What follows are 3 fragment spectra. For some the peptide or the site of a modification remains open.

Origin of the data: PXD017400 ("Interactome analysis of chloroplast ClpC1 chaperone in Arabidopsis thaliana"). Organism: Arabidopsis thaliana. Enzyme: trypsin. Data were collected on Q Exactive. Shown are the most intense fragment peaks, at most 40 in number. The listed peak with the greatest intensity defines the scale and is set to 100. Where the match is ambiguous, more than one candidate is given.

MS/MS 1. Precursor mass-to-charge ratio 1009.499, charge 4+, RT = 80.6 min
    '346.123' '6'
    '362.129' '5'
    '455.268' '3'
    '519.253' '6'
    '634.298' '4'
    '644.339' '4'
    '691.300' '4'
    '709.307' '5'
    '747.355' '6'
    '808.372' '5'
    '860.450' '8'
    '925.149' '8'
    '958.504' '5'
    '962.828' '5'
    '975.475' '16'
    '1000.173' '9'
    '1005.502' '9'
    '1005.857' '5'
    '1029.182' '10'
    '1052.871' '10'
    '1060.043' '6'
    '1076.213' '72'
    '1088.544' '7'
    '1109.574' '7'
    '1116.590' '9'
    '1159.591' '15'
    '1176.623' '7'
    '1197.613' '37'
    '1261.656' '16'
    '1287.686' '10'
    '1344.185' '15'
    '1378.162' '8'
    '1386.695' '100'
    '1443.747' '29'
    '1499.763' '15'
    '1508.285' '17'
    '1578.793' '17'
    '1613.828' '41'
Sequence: YTDESLVAAAQ[Deamidated]LSYQYISDRFLPDKAIDLIDEAGSR (prob. 0.50); alternatively YTDESLVAAAQLSYQYISDRFLPDKAIDLIDEAGSR at M+1 (prob. 0.30); alternatively none of these (prob. 0.20)
Either deamidation, or the instrument picked a heavier isotope.
Interpreted peaks, assuming the first: 346.12 internal TDE, 362.13 b3-H2O, 519.25 y5, 644.34 y12++, 691.30 b6-H2O, 709.31 b6, 747.36 y7, 808.37 b7, 860.45 y8, 958.50 y17++, 975.48 y9, 1005.50 y26+++, 1029.18 y27+++, 1052.87 y28+++, 1088.54 y10, 1109.57 y30+++, 1159.59 y11, 1197.61 y21++, 1261.66 y22++, 1287.69 y12, 1378.16 y24-NH3++, 1386.70 y24++, 1499.76 y14, 1578.79 y28++

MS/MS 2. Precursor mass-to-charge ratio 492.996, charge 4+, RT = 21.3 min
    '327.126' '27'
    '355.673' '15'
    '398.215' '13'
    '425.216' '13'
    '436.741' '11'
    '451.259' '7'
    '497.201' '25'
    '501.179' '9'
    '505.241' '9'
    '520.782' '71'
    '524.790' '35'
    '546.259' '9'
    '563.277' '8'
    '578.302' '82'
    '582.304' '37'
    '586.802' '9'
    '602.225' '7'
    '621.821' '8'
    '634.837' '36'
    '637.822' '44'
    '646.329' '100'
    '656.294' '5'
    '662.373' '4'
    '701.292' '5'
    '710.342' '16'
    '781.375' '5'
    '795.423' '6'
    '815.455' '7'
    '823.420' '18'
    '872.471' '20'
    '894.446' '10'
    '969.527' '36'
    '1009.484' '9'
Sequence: YYC[Propionamide]TVIDAPGHRDFIK (prob. 0.70); alternatively none of these (prob. 0.30)
Interpreted peaks: 436.74 y7++, 501.18 b3, 520.78 y9++, 578.30 y10++, 602.23 b4, 634.84 y11++, 701.29 b5, 815.46 y6, 872.47 y7, 894.45 y15-H2O++, 969.53 y8

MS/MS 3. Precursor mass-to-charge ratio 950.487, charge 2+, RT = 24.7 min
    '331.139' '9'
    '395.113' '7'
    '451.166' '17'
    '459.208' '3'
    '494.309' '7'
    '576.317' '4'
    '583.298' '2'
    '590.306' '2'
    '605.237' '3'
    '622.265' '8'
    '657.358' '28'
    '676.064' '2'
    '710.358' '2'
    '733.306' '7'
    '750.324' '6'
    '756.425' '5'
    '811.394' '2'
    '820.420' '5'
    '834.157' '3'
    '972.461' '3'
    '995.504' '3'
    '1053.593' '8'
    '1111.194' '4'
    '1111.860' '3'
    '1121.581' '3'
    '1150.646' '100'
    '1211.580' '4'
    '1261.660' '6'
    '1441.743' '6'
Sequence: C[Propionamide]GINYQPPTVVPGGDLAK (prob. 0.35); alternatively none of these (prob. 0.65)
Interpreted peaks: 605.24 b5-NH3, 622.27 b5, 657.36 y7, 750.32 b6, 756.43 y8, 1053.59 y11, 1150.65 y12